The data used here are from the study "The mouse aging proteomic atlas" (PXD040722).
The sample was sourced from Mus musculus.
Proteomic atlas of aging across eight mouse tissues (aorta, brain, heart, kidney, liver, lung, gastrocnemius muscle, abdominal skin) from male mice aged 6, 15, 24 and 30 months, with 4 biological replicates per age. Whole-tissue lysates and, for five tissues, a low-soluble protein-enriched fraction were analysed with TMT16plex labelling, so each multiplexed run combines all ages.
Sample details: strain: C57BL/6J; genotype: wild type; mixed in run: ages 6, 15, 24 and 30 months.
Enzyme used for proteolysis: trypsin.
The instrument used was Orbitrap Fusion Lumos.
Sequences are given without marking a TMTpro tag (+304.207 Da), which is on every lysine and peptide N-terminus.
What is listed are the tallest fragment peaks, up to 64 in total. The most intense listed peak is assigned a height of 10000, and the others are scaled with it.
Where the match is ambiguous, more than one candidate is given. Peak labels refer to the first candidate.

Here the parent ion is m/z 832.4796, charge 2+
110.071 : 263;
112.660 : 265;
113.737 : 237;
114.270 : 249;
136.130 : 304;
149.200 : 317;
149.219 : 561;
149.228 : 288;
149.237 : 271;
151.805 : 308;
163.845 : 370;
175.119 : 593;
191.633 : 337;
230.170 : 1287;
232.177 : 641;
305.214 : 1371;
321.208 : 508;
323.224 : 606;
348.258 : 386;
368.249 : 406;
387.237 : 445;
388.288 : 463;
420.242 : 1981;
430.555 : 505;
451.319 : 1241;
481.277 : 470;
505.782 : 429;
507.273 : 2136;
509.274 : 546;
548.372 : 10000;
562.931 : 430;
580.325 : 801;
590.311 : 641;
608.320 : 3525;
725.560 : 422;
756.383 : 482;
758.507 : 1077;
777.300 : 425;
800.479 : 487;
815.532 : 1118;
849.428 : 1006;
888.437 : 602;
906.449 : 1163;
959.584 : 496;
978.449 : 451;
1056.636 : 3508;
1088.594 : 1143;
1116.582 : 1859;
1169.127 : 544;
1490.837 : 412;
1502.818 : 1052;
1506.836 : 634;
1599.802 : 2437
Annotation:
451.319 y1
548.372 y2
758.507 y4
815.532 y5
959.584 y7
1056.636 y8
420.242 b1
507.273 b2
608.320 b3
849.428 b6
906.449 b7
1116.582 b9
590.311 b3-H2O
888.437 b7-H2O
580.325 a3
1088.594 a9
509.274 int PGSGPL
305.214 tag ion
Interpretation: DSTPGSGPLPK
Reliability: 99%
Molecular formula: C61[13C]14H124N14[15N]4O23
Theoretical neutral mass: 1662.9438 Da
Mass error: +0.5 ppm
Backbone bonds with an ion: 8 of 10
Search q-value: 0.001
Source protein: Splicing factor, arginine/serine-rich 19 (Scaf1, Q5U4C3)
Location: 749-759
Protein's organism: Mus musculus
Observed mass: 1662.945 Da